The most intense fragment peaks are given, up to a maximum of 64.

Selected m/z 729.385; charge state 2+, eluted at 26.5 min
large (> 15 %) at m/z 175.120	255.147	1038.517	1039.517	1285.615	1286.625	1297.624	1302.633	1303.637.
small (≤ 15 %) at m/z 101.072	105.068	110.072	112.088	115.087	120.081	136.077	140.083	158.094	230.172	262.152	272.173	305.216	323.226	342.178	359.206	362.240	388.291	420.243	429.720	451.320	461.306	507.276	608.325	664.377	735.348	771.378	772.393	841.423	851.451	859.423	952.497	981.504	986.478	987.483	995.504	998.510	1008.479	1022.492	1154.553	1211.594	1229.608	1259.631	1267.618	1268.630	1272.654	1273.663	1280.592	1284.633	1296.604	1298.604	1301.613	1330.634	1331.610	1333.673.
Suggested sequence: [TMTpro]-DSTYSQLSPR (99%)
Formula: C56[13C]7H101N15[15N]2O22 | Theoretical neutral mass: 1456.7483 Da | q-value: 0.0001 | Taxon: Mus musculus | Precursor neutral mass: 1456.755 Da
Explained peaks: immonium Q at 101.072, immonium R-NH3 at 112.088, immonium Y at 136.077, y(1)-NH3 at 158.094, y(1) at 175.120, y(2)-NH3 at 255.147, y(2) at 272.173, intact tag at 305.216, y(3)-NH3 at 342.178, y(3) at 359.206, b(1) at 420.243, b(2) at 507.276, b(3) at 608.325, b(6) at 986.478, b(6) isotope at 987.483, y(9) at 1038.517

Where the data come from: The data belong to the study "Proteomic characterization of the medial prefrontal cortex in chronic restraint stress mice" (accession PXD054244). The sample comes from Mus musculus. Experimental condition: material: medial prefrontal cortex. The peptides come from proteins digested with trypsin. The peptides were measured on Orbitrap Fusion Lumos.